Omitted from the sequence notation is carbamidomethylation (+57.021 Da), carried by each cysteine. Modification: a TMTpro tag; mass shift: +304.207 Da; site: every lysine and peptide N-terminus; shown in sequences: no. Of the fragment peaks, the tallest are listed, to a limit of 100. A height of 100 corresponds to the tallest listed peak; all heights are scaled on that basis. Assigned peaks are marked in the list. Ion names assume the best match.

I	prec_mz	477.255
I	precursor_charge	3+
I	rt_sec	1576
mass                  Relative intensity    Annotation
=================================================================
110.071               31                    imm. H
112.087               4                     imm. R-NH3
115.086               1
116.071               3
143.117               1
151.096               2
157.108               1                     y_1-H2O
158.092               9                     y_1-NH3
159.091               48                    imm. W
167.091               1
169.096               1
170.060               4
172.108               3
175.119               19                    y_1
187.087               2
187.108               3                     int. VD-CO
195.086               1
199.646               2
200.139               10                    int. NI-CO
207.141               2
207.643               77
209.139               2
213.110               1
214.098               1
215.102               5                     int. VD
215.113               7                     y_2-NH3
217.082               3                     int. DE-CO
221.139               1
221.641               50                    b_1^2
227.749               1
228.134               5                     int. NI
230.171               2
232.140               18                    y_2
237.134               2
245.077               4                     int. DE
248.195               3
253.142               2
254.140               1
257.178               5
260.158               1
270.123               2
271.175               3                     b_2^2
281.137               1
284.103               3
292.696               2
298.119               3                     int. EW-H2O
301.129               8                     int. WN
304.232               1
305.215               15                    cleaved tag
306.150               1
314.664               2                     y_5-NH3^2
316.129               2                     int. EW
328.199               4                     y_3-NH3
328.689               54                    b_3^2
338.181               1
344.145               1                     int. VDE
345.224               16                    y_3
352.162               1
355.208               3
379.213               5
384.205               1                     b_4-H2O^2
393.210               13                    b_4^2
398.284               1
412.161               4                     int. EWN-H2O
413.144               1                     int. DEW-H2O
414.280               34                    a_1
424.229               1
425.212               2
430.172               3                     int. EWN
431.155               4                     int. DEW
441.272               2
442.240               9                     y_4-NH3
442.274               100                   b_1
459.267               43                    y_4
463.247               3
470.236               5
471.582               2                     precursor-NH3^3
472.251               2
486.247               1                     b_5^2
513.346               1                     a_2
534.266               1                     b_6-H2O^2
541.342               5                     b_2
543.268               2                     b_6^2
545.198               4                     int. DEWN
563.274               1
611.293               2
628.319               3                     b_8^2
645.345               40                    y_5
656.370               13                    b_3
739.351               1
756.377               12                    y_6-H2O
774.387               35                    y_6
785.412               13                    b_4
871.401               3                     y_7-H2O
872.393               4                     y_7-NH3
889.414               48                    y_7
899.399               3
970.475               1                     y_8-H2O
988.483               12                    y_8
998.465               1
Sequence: HVDEWNIGR
P(correct): 99%
Mods: only the fixed ones
Chemical formula: C57[13C]7H97N17[15N]2O18
Monoisotopic mass: 1428.7435 Da
Explained intensity: 81%
Cleavages seen: 8 of 8
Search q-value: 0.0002
From protein: Lysine-specific demethylase 4A (KDM4A, O75164)
Species: Homo sapiens
Precursor neutral mass: 1428.743 Da
Order taken from the database: none

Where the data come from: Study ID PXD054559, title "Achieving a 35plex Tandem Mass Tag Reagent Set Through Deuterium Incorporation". The sample material stems from Homo sapiens. Conditions of this sample: material: cells. Protein cleavage by trypsin. Frag. method: HCD.